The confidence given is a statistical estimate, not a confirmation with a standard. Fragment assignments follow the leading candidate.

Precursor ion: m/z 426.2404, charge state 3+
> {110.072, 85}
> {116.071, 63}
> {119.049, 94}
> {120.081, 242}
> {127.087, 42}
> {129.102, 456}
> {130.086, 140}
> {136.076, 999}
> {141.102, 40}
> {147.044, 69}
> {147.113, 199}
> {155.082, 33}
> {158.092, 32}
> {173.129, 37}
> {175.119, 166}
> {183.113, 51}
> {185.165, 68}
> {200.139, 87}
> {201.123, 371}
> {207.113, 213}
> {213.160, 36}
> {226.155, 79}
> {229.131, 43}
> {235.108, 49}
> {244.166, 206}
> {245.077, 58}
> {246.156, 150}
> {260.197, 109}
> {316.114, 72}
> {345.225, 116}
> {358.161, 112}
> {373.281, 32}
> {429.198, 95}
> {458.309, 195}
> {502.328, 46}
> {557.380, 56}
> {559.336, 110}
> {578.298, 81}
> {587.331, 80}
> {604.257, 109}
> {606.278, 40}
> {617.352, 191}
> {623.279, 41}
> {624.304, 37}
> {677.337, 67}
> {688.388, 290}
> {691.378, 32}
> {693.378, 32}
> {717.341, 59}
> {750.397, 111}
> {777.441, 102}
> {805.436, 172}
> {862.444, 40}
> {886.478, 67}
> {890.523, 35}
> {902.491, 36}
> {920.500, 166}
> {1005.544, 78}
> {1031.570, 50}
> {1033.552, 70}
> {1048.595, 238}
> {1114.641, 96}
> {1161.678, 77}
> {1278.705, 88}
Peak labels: 147.11 [y1]; 244.17 [y2]; 920.50 [y7]; 1048.60 [y8]; 1161.68 [y9]; 886.48 [b7]; 1033.55 [b8]; 129.10 [y1-H2O]; 130.09 [y1-NH3]; 226.16 [y2-H2O]; 902.49 [y7-H2O]; 1031.57 [y8-NH3]; 201.12 [a2]; 120.08 [immonium F]
Interpretation: DLKERPFFPK
Probability correct: 0.99
Modifications: none | Formula: C61H93N15O15 | Mass error: +1.4 ppm | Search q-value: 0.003 | Protein: Nucleoside diphosphate kinase (NDPK3, V9NBF3) | Location: 122-131 | Species: Brachypodium distachyon | Measured neutral mass: 1275.699 Da | Residues whose order the peaks leave open: E4-F7

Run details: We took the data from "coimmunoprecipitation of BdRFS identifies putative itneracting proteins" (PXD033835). Organism of origin: Brachypodium distachyon. The sample: material: leaf; health: healthy; extract: co-immunoprecipitation eluate, in-gel trypsin digest. Protein digestion was performed with trypsin. Instrument | Q Exactive HF. Multiply charged fragments may be listed at their singly charged m/z, since the data were charge-deconvoluted.